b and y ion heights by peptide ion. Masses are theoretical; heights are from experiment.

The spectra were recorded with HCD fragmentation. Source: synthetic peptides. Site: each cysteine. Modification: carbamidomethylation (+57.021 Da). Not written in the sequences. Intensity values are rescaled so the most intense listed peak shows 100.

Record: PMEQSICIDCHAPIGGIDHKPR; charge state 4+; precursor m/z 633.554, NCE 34
175.119	92	y1
229.101	44	b2
269.166	60	y4++
272.172	27	y2
326.680	10	y5++
358.143	34	b3
400.267	27	y3
411.733	5	y7++
433.242	18	y12+++
440.243	22	y8++
486.202	15	b4
486.586	10	y13+++
496.785	9	y9++
537.326	76	y4
545.312	69	y10++
562.623	4	y15+++
573.234	16	b5
580.830	17	y11++
615.966	10	y16+++
649.360	10	y12++
652.353	23	y5
653.661	6	y17+++
682.672	10	y18+++
686.318	5	b6
721.797	7	b12++
729.375	13	y13++
786.889	21	y14++
822.458	9	y7
843.431	13	y15++
846.348	7	b7
879.480	56	y8
923.446	61	y16++
979.988	16	y17++
992.564	10	y9
1023.504	27	y18++
1066.472	7	b19++
1074.459	8	b9
1089.616	100	y10
1160.653	22	y11
1297.712	7	y12

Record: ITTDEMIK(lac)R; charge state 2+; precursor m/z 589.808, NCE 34
175.119	38	y1
215.139	21	b2
375.235	15	y2
482.742	1	y7++
488.319	18	y3
619.360	27	y4
748.402	49	y5
863.429	42	y6
964.477	100	y7
1065.525	54	y8

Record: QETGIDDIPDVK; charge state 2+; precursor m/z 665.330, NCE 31
147.113	100	y1
246.181	16	y2
258.108	10	b2
359.156	4	b3
416.178	4	b4
457.745	1	y8++
458.261	24	y4
486.256	6	y9++
536.780	2	y10++
571.345	7	y5
686.372	6	y6
801.399	21	y7
914.483	3	y8
971.504	3	y9
1072.552	4	y10
1183.548	1	b11

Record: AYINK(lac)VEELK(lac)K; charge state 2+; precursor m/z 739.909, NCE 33
147.113	29	y1
235.108	91	b2
347.229	54	y2
348.192	15	b3
460.313	28	y3
462.235	14	b4
509.295	7	y7++
566.316	4	y8++
589.356	29	y4
622.858	2	y9++
662.351	17	b5
718.398	75	y5
761.419	3	b6
817.467	92	y6
890.462	2	b7
1017.583	48	y7
1019.504	2	b8
1131.626	100	y8
1244.710	34	y9

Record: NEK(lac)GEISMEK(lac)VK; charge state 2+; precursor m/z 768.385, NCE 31
147.113	30	y1
244.093	26	b2
246.181	18	y2
444.209	51	b3
446.297	30	y3
453.752	1	y7++
501.230	7	b4
575.340	19	y4
630.273	12	b5
646.842	3	y10++
706.380	23	y5
711.363	3	y11++
743.357	3	b6
793.412	78	y6
830.389	7	b7
906.496	42	y7
1035.539	22	y8
1092.561	100	y9
1292.677	31	y10

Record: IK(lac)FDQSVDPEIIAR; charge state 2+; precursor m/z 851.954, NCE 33
175.119	10	y1
246.156	6	y2
314.207	43	b2
359.240	9	y3
461.276	7	b3
472.324	7	y4
576.303	4	b4
698.420	100	y6
704.361	1	b5
791.393	1	b6
813.446	17	y7
912.515	12	y8
999.547	25	y9
1005.489	1	b8
1127.605	14	y10
1242.632	24	y11
1389.701	57	y12
1589.817	1	y13

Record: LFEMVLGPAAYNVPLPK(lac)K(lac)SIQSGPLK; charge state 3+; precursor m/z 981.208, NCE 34
147.113	38	y1
260.197	5	y2
261.160	24	b2
357.250	10	y3
390.202	36	b3
414.271	11	y4
501.303	20	y5
521.243	13	b4
620.311	12	b5
629.362	12	y6
663.885	100	y11++
829.478	34	y8
1029.594	34	y9
1100.590	10	b19++
1229.710	11	y10
1306.650	10	b12
1326.763	99	y11
1536.900	76	y13

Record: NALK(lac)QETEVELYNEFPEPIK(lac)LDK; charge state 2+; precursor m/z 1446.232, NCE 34
147.113	11	y1
186.087	17	b2
262.140	12	y2
299.171	33	b3
375.224	12	y3
499.287	18	b4
575.340	53	y4
627.346	10	b5
756.389	8	b6
785.477	100	y6
1011.572	92	y8
1158.641	38	y9
1287.683	7	y10
1401.726	16	y11
1564.789	15	y12

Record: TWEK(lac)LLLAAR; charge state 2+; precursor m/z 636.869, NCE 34
175.119	10	y1
246.156	6	y2
288.134	32	b2
317.193	15	y3
417.177	7	b3
428.784	1	y7++
430.277	23	y4
543.361	35	y5
586.345	1	y9++
617.293	5	b4
656.445	46	y6
730.377	1	b5
843.461	1	b6
856.561	48	y7
985.604	100	y8
1171.683	2	y9